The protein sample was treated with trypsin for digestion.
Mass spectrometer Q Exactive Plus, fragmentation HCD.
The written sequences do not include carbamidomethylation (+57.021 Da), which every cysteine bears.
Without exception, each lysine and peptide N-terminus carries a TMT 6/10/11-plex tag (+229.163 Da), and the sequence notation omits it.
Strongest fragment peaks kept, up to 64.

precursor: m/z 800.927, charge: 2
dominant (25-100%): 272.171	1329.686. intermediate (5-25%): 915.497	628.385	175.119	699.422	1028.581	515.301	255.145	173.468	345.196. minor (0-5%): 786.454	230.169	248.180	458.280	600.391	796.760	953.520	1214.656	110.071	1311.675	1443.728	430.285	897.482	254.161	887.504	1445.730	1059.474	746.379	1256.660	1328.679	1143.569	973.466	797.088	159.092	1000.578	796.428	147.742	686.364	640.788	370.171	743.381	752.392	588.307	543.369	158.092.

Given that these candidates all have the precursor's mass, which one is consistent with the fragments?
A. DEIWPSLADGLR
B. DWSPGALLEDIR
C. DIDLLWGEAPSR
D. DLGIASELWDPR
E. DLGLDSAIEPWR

Option D, DLGIASELWDPR. b and y ions matched in the spectrum: 3 for A, 3 for B, 5 for C, 16 for D and 8 for E.

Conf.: high
Labelled peaks: y1-NH3 (158.09); imm W (159.09); y1 (175.12); whole tag (230.17); y2-H2O (254.16); y2-NH3 (255.15); y2 (272.17); b1 (345.20); y3-NH3 (370.17); a2 (430.29); b2 (458.28); b3 (515.30); a4 (600.39); b4 (628.39); y5 (686.36); b5 (699.42); b6 (786.45); a7 (887.50); b7-H2O (897.48); b7 (915.50); y8 (973.47); a8 (1000.58); b8 (1028.58); y10 (1143.57); b9 (1214.66); y11 (1256.66); b10-H2O (1311.68); b10 (1329.69)